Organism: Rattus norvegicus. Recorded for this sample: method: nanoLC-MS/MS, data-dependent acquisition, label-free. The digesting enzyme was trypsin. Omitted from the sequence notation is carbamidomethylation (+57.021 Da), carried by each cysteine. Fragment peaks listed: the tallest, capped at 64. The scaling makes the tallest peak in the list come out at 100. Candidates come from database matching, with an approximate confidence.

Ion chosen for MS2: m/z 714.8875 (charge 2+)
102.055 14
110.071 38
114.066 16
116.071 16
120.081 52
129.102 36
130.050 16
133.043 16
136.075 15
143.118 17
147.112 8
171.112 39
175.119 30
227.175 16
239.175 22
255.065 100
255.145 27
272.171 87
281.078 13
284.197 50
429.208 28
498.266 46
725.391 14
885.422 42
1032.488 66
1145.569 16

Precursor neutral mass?
Neutral mass: 1427.760 Da; formula: (m/z − 1.00728) × 2.

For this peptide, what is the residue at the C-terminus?
Arginine, written R.

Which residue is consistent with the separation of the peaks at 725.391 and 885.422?
The distance between the peaks is 160.031, which fits the residue mass of cysteine (C) with carbamidomethylation, 160.031.

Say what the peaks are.
  175.119 y1
  272.171 y2
  498.266 y4
  725.391 y6
  885.422 y7
  1032.488 y8
  1145.569 y9
  171.112 b2
  284.197 b3
  255.145 y2-NH3
  143.118 a2
  227.175 internal LL
  102.055 Imm-E
  120.081 Imm-F
  133.043 Imm-C(cam)

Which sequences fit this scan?
IGLLFCNLPEPR - 0.99

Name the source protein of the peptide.
Serotransferrin (Tf, P12346), residues 151 to 162; the same sequence is also encoded elsewhere (other genes: 1).